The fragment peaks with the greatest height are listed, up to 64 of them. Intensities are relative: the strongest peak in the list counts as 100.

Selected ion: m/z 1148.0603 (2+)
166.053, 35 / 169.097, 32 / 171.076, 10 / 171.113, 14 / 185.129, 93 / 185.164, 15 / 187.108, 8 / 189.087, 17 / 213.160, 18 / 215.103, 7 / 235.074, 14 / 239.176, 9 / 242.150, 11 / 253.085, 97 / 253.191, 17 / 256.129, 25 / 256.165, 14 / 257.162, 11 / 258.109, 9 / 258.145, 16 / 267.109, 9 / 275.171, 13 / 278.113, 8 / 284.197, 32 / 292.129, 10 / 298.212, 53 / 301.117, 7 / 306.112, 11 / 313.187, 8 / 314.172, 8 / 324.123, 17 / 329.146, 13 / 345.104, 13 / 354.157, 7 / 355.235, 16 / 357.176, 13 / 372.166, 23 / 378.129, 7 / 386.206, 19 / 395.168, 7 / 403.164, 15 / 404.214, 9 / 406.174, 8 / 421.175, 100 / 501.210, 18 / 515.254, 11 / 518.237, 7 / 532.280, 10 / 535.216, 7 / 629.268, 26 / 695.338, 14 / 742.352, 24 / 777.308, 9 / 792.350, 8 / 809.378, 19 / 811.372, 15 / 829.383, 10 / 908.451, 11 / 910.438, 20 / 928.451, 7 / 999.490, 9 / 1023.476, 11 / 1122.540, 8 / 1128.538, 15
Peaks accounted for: [(275.171, "y(2) +QK"), (404.214, "y(3) +E"), (695.338, "y(5) +YQ"), (809.378, "y(6) +N"), (908.451, "y(7) +V"), (1023.476, "y(8) +D"), (1122.540, "y(9) +V"), (742.352, "y(12)++ +FDV"), (185.129, "b(2) +LA"), (298.212, "b(3) +I"), (257.162, "y(2)-H2O"), (258.145, "y(2)-NH3"), (386.206, "y(3)-H2O"), (792.350, "y(6)-NH3"), (284.197, "int(AIV)"), (314.172, "int(DVV)"), (329.146, "int(DVN)"), (345.104, "int(GGDD)"), (355.235, "int(AIVA)"), (378.129, "int(DDF)"), (406.174, "int(NYQ)"), (535.216, "int(NYQE)")]
Sequences that fit:
1. LAIVAGGDDFDVVDVNYQEQK (secure, 99%)
Modified residues: none | Molecular formula: C101H155N25O36 | Monoisotopic mass: 2294.1067 Da | Precursor error: -0.3 ppm | Matched intensity: 36% | Backbone bonds with an ion: 10 of 20 | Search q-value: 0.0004 | Source protein: glutathione transferase (CHLRE_17g742300v5, A0A2K3CRU8) | Position in protein: 20-40 | Taxon: Chlamydomonas reinhardtii | Observed mass: 2294.106 Da

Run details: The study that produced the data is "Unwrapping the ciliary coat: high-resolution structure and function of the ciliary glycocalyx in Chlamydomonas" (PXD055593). Sample organism: Chlamydomonas reinhardtii. The sample: strain: M32; genotype: wild type; material: isolated cilia. Digested with trypsin. Instrument = Q Exactive HF; fragmentation = HCD.